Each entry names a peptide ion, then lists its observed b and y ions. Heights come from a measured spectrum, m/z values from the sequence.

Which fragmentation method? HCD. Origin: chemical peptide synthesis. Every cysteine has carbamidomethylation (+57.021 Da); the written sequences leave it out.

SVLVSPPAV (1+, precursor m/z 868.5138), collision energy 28
    187.108 → 30 "b2"
    286.176 → 70 "y3"
    300.192 → 90 "b3"
    383.229 → 1000 "y4"
    399.260 → 20 "b4"
    470.261 → 180 "y5"
    486.292 → 30 "b5"
    583.345 → 20 "b6"
    751.435 → 10 "b8"

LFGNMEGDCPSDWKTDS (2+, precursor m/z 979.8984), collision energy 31
    221.077 → 100 "y2"
    261.160 → 700 "b2"
    318.181 → 270 "b3"
    322.124 → 100 "y3"
    432.224 → 350 "b4"
    450.219 → 1000 "y4"
    563.265 → 190 "b5"
    636.299 → 770 "y5"
    692.307 → 110 "b6"
    751.326 → 190 "y6"
    838.358 → 90 "y7"
    864.356 → 140 "b8"
    923.356 → 30 "y16(2+)"
    935.411 → 940 "y8"
    1024.386 → 70 "b9"
    1095.441 → 470 "y9"
    1210.468 → 130 "y10"
    1267.490 → 600 "y11"
    1323.498 → 110 "b12"
    1396.532 → 350 "y12"
    1509.577 → 50 "b13"
    1527.573 → 130 "y13"
    1698.637 → 160 "y15"

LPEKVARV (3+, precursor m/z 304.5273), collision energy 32
    118.086 → 20 "y1"
    211.144 → 20 "b2"
    274.187 → 80 "y2"
    286.698 → 40 "y5(2+)"
    345.224 → 780 "y3"
    351.219 → 30 "y6(2+)"
    399.745 → 120 "y7(2+)"
    444.293 → 760 "y4"
    572.388 → 1000 "y5"
    701.430 → 940 "y6"

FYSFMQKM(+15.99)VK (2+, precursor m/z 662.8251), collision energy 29
    147.113 → 250 "y1"
    246.181 → 50 "y2"
    311.139 → 580 "b2"
    393.217 → 90 "y3"
    398.171 → 280 "b3"
    464.243 → 80 "y7(2+)"
    507.759 → 840 "y8(2+)"
    521.312 → 90 "y4"
    589.291 → 530 "y9(2+)"
    649.370 → 190 "y5"
    780.411 → 330 "y6"
    927.479 → 250 "y7"
    1014.511 → 1000 "y8"
    1079.469 → 80 "b8"
    1178.537 → 90 "b9"

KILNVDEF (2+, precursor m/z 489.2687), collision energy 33
    166.086 → 1000 "y1"
    242.186 → 70 "b2"
    295.129 → 30 "y2"
    355.270 → 180 "b3"
    410.156 → 10 "y3"
    469.313 → 110 "b4"
    568.382 → 200 "b5"
    683.409 → 360 "b6"
    812.451 → 170 "b7"

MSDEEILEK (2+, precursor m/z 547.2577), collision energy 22
    147.113 → 100 "y1"
    219.080 → 600 "b2"
    276.155 → 110 "y2"
    334.107 → 90 "b3"
    389.239 → 140 "y3"
    438.221 → 30 "y7(2+)"
    463.149 → 60 "b4"
    481.737 → 50 "y8(2+)"
    502.324 → 90 "y4"
    592.192 → 50 "b5"
    631.366 → 130 "y5"
    705.276 → 50 "b6"
    760.409 → 130 "y6"
    818.360 → 30 "b7"
    875.436 → 710 "y7"
    947.403 → 40 "b8"
    962.468 → 1000 "y8"

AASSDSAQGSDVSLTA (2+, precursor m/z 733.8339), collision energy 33
    143.081 → 160 "b2"
    191.103 → 1000 "y2"
    230.114 → 100 "b3"
    304.187 → 30 "y3"
    317.146 → 20 "b4"
    391.219 → 20 "y4"
    432.173 → 100 "b5"
    519.205 → 80 "b6"
    590.242 → 120 "b7"
    718.300 → 180 "b8"
    775.322 → 50 "b9"
    862.354 → 50 "b10"
    977.381 → 220 "b11"
    1076.449 → 60 "b12"
    1163.481 → 70 "b13"

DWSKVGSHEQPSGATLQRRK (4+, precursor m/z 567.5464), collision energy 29
    147.113 → 133 "y1"
    302.114 → 214 "b2"
    371.888 → 51 "y10(3+)"
    389.146 → 41 "b3"
    449.214 → 82 "b8(2+)"
    465.286 → 20 "y8(2+)"
    503.274 → 71 "y13(3+)"
    508.802 → 41 "y9(2+)"
    513.736 → 143 "b9(2+)"
    532.285 → 41 "y14(3+)"
    557.328 → 918 "y10(2+)"
    577.765 → 173 "b10(2+)"
    584.315 → 500 "y16(3+)"
    616.309 → 51 "b5"
    621.357 → 326 "y11(2+)"
    627.013 → 286 "y17(3+)"
    656.024 → 1000 "y18(3+)"
    685.879 → 255 "y12(2+)"
    754.408 → 51 "y13(2+)"
    797.924 → 31 "y14(2+)"
    826.435 → 92 "y15(2+)"
    875.969 → 61 "y16(2+)"

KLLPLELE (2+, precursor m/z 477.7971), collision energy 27
    148.060 → 740 "y1"
    242.186 → 40 "b2"
    261.145 → 540 "y2"
    347.729 → 50 "b6(2+)"
    355.270 → 510 "b3"
    390.187 → 40 "y3"
    452.323 → 60 "b4"
    503.271 → 20 "y4"
    565.407 → 160 "b5"
    600.324 → 500 "y5"
    694.450 → 1000 "b6"
    713.408 → 50 "y6"
    807.534 → 390 "b7"